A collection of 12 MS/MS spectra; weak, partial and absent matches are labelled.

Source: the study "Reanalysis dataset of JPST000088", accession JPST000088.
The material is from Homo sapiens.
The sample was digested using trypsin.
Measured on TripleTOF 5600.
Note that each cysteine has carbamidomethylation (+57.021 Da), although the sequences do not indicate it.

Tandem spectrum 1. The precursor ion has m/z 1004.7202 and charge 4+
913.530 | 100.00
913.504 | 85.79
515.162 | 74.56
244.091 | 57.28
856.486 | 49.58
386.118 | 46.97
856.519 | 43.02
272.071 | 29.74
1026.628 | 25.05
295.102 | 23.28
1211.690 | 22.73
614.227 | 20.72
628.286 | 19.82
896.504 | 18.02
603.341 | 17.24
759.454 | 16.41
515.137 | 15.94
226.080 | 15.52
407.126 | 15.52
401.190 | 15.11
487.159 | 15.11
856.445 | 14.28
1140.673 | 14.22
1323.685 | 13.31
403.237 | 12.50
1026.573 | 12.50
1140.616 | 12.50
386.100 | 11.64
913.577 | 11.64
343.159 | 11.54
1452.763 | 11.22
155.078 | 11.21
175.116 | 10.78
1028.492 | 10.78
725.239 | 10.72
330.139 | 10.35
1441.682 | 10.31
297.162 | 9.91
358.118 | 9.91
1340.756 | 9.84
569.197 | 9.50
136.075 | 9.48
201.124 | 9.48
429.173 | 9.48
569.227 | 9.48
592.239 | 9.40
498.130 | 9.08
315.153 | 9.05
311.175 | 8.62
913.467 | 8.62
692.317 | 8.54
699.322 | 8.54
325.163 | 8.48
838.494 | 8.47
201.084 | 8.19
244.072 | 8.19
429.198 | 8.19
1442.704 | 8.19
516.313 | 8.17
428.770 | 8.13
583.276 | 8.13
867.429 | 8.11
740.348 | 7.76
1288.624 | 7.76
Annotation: 136.075 is Y immonium, 175.116 is y1, 244.072 is a2, 272.071 is b2, 343.159 is internal-NEV, 358.118 is a3, 386.118 is b3, 403.237 is y3, 487.159 is a4, 498.130 is b4-NH3, 515.162 is b4, 516.313 is y4, 603.341 is y5, 614.227 is b5, 838.494 is y8-H2O, 856.486 is y8, 913.504 is y9, 1140.616 is y11, 1211.690 is y12, 1323.685 is y13-NH3
Peptide: [Gln->pyro-Glu]-QCNEVEPGYYFATLDHYLYEAEEANLGPGVSIVER [good, 90%]
Chemical formula: C180H259N43O60S; Precursor mass error: +6.4 ppm; Backbone bonds with an ion: 12 of 34

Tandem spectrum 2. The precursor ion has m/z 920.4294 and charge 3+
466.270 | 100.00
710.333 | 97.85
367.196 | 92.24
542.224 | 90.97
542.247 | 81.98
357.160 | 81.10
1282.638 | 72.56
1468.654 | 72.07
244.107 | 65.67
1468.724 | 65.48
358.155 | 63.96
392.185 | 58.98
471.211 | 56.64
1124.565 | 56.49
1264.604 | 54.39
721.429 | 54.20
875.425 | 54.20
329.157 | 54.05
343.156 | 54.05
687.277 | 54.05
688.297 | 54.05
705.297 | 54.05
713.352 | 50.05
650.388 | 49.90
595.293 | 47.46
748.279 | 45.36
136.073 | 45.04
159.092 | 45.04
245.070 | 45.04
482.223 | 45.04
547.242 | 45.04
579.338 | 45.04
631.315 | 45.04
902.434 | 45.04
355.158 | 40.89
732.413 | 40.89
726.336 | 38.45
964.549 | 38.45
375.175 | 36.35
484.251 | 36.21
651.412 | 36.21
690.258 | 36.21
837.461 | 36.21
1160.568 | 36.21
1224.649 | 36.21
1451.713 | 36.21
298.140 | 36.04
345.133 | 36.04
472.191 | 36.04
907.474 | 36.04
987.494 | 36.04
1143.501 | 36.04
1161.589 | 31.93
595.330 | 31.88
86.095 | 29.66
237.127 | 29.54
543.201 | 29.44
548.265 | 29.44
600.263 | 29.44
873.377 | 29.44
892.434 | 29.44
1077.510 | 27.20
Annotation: 86.095 is L/I immonium, 159.092 is W immonium, 329.157 is a3, 357.160 is b3, 367.196 is y3, 392.185 is internal-YID, 466.270 is y4, 650.388 is y6, 687.277 is b6-H2O, 705.297 is b6, 721.429 is y7, 726.336 is y14-NH3^2, 1143.501 is b10-NH3, 1264.604 is y12-H2O, 1468.654 is y14
Peptide: [Acetyl]-AGWNAYIDNLMADGTCQDAAIVGYK [good, 90%]
Chemical formula: C120H179N31O40S2; Precursor mass error: +10.7 ppm; Backbone bonds with an ion: 7 of 24

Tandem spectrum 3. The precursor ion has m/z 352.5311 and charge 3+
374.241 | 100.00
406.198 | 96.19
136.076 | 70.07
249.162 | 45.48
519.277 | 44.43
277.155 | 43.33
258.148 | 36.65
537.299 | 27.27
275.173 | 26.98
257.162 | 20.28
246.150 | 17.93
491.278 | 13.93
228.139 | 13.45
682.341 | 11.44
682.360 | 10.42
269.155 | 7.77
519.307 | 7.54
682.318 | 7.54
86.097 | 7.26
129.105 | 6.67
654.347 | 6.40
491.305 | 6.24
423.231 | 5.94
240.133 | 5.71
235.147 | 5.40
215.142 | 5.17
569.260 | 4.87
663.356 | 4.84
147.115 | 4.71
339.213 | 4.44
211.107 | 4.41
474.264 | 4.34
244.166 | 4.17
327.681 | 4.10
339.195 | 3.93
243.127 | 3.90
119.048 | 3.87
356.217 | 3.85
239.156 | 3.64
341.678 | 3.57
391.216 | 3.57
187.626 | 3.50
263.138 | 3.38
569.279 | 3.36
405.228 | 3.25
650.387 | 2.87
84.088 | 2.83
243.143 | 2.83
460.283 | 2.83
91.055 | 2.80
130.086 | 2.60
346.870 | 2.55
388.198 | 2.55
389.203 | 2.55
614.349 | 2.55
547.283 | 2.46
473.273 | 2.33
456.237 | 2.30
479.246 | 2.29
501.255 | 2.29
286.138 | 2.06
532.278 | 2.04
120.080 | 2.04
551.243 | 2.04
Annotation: 86.097 is L/I immonium, 130.086 is y1-NH3, 136.076 is Y immonium, 147.115 is y1, 187.626 is y3^2, 235.147 is internal-YV-CO, 249.162 is a2, 257.162 is y2-H2O, 258.148 is y2-NH3, 263.138 is internal-YV, 269.155 is y4^2, 275.173 is y2, 277.155 is b2, 356.217 is internal-IEI, 374.241 is y3, 406.198 is b3, 519.277 is b4, 537.299 is y4, 650.387 is y5, 654.347 is a5, 682.341 is b5
Peptide: YIEIYVQK [firm, 99%]
Chemical formula: C51H78N10O14; Precursor mass error: +1.5 ppm; Backbone bonds with an ion: 6 of 7

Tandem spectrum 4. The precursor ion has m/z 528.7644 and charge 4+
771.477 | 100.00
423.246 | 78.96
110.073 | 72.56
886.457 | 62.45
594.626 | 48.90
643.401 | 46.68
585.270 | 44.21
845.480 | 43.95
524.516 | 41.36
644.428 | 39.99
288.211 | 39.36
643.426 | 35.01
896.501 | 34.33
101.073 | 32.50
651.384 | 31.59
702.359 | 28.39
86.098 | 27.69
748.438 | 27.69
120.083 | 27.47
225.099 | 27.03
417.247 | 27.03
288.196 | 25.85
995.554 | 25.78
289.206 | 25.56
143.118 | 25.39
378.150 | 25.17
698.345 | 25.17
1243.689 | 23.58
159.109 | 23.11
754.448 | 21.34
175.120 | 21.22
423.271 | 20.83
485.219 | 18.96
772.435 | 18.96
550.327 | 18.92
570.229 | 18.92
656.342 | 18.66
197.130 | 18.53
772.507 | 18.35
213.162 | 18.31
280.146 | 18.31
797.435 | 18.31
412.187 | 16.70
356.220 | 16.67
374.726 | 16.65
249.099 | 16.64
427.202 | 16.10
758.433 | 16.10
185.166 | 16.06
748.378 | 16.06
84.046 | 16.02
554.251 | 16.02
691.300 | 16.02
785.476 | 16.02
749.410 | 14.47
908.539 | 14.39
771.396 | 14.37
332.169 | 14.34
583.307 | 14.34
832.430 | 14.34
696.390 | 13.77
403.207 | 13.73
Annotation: 84.046 is E-H2O immonium, 86.098 is L/I immonium, 101.073 is a1, 110.073 is H immonium, 120.083 is F immonium, 175.120 is y1, 356.220 is internal-LLE, 417.247 is y3, 524.516 is p-NH3^4, 554.251 is b5-H2O, 643.426 is y5, 702.359 is y11^2, 754.448 is y6-NH3, 771.477 is y6, 908.539 is y7, 995.554 is y8, 1243.689 is y10
Peptide: QSVQEHCTFSHQLLELR [firm, 99%]
Chemical formula: C90H142N28O29S; Precursor mass error: +3.2 ppm; Backbone bonds with an ion: 8 of 16

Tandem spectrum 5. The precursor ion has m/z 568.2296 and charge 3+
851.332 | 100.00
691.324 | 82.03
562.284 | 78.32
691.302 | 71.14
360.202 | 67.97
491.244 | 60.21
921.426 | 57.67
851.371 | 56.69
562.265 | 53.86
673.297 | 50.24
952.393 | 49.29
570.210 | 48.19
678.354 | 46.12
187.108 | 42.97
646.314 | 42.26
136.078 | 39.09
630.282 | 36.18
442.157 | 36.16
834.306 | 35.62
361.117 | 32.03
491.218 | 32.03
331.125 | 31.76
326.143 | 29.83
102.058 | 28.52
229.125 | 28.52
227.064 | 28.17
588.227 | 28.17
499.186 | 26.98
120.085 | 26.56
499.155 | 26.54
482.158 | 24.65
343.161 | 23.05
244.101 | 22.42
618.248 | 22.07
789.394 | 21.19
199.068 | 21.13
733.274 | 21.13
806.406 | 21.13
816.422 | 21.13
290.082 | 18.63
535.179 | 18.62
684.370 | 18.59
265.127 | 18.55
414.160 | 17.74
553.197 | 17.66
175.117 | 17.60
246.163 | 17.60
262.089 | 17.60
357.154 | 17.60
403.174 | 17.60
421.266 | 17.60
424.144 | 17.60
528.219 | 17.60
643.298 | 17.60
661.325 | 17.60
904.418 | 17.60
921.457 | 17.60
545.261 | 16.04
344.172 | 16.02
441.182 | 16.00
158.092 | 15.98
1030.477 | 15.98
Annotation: 136.078 is Y immonium, 158.092 is y1-NH3, 175.117 is y1, 199.068 is b2-H2O, 229.125 is y2-NH3, 331.125 is internal-SDQ, 360.202 is y3, 442.157 is b4-H2O, 491.244 is y4, 499.186 is b5-H2O, 545.261 is y5-NH3, 562.284 is y5, 570.210 is b6-H2O, 588.227 is b6, 673.297 is y6-H2O, 691.324 is y6, 733.274 is b7-H2O, 851.371 is y7, 952.393 is y8
Peptide: ESDQGAYTCEAMNAR [firm, 99%]
Chemical formula: C66H103N21O28S2; Precursor mass error: -3.1 ppm; Backbone bonds with an ion: 8 of 14

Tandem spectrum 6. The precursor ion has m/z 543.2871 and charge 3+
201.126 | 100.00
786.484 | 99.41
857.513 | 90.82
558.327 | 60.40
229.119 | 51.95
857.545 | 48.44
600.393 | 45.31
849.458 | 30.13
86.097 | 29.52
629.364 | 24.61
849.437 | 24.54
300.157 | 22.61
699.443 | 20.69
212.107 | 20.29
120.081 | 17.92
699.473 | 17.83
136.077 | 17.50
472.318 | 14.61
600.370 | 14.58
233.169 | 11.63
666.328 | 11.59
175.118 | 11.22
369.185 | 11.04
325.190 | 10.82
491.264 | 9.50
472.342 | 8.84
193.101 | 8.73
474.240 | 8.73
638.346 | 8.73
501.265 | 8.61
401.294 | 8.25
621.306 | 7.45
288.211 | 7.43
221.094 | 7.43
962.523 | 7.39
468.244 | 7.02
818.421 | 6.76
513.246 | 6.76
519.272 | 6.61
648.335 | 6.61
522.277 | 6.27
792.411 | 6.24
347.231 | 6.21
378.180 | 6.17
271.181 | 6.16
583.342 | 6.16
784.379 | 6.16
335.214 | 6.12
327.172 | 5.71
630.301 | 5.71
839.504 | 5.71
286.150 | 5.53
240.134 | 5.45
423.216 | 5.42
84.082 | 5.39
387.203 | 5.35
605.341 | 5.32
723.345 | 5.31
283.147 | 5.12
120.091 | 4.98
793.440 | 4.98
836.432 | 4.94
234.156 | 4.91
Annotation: 84.082 is K-NH3 immonium, 86.097 is L/I immonium, 120.081 is F immonium, 136.077 is Y immonium, 233.169 is a2, 325.190 is internal-PNL, 347.231 is y3, 387.203 is b4-H2O, 558.327 is y5, 629.364 is y6, 666.328 is b7, 818.421 is b9-H2O, 836.432 is b9, 849.437 is y8, 962.523 is y9
Peptide: FLGSGGFIGYAPNLSK [good, 90%]
Chemical formula: C77H114N18O21; Precursor mass error: -0.7 ppm; Backbone bonds with an ion: 6 of 15

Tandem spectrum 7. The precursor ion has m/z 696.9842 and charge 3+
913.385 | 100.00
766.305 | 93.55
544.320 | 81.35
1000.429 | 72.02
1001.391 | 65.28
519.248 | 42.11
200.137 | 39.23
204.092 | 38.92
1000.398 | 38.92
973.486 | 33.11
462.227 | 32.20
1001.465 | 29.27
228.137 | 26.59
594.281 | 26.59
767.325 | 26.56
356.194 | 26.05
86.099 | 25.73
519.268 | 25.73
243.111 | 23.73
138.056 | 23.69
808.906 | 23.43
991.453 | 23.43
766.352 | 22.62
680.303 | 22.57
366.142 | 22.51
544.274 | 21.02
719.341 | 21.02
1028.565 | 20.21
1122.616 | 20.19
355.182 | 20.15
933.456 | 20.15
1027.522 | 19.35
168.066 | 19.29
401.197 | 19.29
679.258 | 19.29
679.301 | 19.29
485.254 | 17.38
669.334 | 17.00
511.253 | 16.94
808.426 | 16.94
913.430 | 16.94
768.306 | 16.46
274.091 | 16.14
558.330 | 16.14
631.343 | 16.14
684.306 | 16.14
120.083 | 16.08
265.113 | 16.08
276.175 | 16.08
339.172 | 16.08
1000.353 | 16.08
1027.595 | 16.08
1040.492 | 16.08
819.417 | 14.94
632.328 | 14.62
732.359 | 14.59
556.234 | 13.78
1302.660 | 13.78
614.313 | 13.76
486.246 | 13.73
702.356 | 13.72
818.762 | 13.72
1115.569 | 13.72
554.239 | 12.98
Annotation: 86.099 is L/I immonium, 120.083 is F immonium, 243.111 is b2, 339.172 is b3-NH3, 356.194 is b3, 462.227 is y4, 485.254 is b4-H2O, 519.248 is y5, 679.301 is y13^2, 732.359 is b6, 766.305 is y7, 913.385 is y8, 1000.429 is y9
Peptide: QNLFQTGSNVSFSCGGETR [good, 90%]
Chemical formula: C86H133N27O32S; Precursor mass error: -1.1 ppm; Backbone bonds with an ion: 8 of 18

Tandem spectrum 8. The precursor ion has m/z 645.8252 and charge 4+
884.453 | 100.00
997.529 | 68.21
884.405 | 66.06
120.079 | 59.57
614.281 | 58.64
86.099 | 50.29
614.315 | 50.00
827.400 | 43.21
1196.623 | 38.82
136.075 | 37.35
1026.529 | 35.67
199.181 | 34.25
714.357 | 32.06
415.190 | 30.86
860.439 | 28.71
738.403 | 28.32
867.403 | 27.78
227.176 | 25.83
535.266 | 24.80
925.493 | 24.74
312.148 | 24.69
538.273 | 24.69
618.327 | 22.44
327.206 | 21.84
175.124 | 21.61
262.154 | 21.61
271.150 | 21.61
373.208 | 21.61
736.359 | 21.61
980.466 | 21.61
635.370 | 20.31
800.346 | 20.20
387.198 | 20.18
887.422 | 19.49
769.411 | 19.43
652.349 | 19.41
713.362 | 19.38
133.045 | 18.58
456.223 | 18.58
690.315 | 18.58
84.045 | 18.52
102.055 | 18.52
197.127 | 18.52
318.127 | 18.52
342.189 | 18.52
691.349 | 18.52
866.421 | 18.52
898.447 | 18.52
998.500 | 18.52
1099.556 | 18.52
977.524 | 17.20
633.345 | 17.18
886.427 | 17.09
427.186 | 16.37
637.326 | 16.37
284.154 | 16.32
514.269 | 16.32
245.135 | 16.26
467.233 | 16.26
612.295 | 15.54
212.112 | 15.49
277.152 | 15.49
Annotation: 84.045 is E-H2O immonium, 86.099 is L/I immonium, 102.055 is E immonium, 120.079 is F immonium, 133.045 is C(cam) immonium, 136.075 is Y immonium, 199.181 is a2, 227.176 is b2, 467.233 is y3, 713.362 is y5, 769.411 is b6, 827.400 is y6, 866.421 is y7-H2O, 867.403 is y7-NH3, 898.447 is b7, 980.466 is y8-NH3, 997.529 is y8, 1026.529 is b8, 1196.623 is b10
Peptide: LINYHQEQAVNCLLGNVFYER [good, 90%]
Chemical formula: C115H174N32O34S; Precursor mass error: +4.9 ppm; Backbone bonds with an ion: 9 of 20

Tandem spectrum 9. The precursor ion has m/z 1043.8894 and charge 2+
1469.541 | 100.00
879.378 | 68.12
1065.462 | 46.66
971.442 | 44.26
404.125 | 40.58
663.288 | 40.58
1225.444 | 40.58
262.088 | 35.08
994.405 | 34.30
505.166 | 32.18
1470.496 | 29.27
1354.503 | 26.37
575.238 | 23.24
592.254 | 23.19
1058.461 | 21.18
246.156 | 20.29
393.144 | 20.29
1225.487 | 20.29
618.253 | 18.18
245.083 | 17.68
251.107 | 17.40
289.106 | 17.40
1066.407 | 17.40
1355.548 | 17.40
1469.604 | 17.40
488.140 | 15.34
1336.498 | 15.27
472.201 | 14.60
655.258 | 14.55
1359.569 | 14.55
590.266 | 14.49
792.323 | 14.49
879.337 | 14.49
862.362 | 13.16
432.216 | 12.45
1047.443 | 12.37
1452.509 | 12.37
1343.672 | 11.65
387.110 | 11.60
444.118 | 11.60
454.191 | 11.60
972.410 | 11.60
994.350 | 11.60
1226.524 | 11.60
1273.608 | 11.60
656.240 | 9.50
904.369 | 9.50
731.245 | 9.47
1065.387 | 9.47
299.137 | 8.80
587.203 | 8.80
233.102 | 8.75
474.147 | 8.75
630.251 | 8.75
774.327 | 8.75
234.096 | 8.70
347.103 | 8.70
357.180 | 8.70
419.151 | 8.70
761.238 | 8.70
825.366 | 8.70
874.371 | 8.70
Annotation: 246.156 is y2, 262.088 is b2, 347.103 is internal-CAD, 357.180 is internal-QDI, 404.125 is internal-CQD, 432.216 is y4, 472.201 is internal-QDID, 488.140 is b4-NH3, 505.166 is b4, 592.254 is y5, 618.253 is b5, 663.288 is y6, 774.327 is y7-H2O, 792.323 is y7, 879.378 is y8, 994.405 is y9, 1225.444 is y11, 1336.498 is y12-H2O, 1354.503 is y12, 1452.509 is y13-NH3, 1469.541 is y13
Peptide: TCQDIDECADSEACGEAR [firm, 99%]
Chemical formula: C77H123N25O37S3; Precursor mass error: -1.5 ppm; Backbone bonds with an ion: 12 of 17

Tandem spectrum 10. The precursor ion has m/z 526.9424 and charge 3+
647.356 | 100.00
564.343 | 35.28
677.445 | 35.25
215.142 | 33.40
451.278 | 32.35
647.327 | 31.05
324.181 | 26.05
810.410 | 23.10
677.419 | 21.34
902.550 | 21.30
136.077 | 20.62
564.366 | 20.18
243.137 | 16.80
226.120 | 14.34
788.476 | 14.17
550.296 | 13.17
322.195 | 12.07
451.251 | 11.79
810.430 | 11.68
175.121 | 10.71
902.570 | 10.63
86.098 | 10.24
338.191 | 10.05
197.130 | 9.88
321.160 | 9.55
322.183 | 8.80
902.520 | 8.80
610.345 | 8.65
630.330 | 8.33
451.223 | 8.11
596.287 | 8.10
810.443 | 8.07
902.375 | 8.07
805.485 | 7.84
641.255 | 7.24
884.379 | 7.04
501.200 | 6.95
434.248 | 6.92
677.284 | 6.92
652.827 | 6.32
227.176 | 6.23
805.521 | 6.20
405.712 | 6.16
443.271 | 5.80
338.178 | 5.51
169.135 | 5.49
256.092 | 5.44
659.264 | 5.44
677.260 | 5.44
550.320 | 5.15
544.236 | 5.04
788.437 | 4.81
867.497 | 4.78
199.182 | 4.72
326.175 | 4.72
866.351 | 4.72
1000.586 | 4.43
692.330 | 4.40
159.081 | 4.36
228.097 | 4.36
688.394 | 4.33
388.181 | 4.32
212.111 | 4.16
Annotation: 86.098 is L/I immonium, 136.077 is Y immonium, 175.121 is y1, 228.097 is b3-H2O, 321.160 is y2-NH3, 338.178 is y2, 434.248 is y3-NH3, 443.271 is y7-NH3^2, 544.236 is b7-H2O, 564.343 is y4, 659.264 is b8-H2O, 677.284 is b8, 677.445 is y5, 788.476 is y6-NH3, 805.485 is y6, 884.379 is b10-H2O, 902.375 is b10, 902.550 is y7
Peptide: ASSSAGTDPQLLLYR [good, 90%]
Chemical formula: C68H111N19O24; Precursor mass error: +0.3 ppm; Backbone bonds with an ion: 6 of 14

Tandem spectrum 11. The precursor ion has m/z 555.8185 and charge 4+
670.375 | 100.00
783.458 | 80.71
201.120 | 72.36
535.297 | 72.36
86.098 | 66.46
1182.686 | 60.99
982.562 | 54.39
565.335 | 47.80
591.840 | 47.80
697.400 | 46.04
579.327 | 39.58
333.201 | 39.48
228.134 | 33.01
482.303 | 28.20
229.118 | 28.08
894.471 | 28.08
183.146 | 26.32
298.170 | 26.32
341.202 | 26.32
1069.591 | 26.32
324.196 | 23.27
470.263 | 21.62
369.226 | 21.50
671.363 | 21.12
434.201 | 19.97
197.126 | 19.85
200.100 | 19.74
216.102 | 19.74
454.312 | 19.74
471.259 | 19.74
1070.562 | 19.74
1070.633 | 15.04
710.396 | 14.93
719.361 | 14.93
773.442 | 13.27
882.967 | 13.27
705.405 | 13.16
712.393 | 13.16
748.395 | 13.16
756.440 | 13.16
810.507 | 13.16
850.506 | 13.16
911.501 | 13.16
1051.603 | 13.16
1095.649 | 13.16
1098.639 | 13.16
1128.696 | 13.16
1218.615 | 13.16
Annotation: 86.098 is L/I immonium, 216.102 is internal-TN, 229.118 is b2, 333.201 is y2, 470.263 is y3, 482.303 is internal-PLSAL, 535.297 is y9^2, 579.327 is b6-H2O, 591.840 is y10^2, 670.375 is y5, 705.405 is y12^2, 783.458 is y6, 982.562 is y8, 1069.591 is y9, 1182.686 is y10
Peptide: EVPLSALTNILSAQLISHWK [good, 90%]
Chemical formula: C102H166N26O29; Precursor mass error: +6.1 ppm; Backbone bonds with an ion: 9 of 19

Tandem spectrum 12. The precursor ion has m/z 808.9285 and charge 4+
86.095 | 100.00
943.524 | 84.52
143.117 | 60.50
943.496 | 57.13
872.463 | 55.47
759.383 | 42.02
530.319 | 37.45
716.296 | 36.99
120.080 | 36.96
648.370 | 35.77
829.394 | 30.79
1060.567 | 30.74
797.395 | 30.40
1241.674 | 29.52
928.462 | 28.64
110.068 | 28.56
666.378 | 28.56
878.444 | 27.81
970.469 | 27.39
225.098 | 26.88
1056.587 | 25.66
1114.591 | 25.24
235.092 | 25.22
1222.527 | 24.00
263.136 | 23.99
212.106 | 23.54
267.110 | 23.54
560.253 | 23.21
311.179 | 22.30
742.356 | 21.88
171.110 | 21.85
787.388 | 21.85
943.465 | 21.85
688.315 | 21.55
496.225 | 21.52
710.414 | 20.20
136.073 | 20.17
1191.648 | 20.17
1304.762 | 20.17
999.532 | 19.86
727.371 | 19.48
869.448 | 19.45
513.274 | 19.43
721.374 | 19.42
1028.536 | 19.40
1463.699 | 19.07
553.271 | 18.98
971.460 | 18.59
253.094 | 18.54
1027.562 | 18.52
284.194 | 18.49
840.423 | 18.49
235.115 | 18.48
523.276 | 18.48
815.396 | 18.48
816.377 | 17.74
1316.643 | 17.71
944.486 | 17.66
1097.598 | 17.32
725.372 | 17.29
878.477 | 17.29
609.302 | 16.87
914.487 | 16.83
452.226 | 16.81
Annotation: 86.095 is L/I immonium, 110.068 is H immonium, 120.080 is F immonium, 225.098 is b2, 235.092 is y2, 553.271 is b5, 878.444 is b8, 878.477 is b17-NH3^2, 1191.648 is b11
Peptide: SHIQSLPDLSLLPNVTGGLAPLPSAGDLFSTD [tentative, 60%]; another sequence or form [tentative, 40%]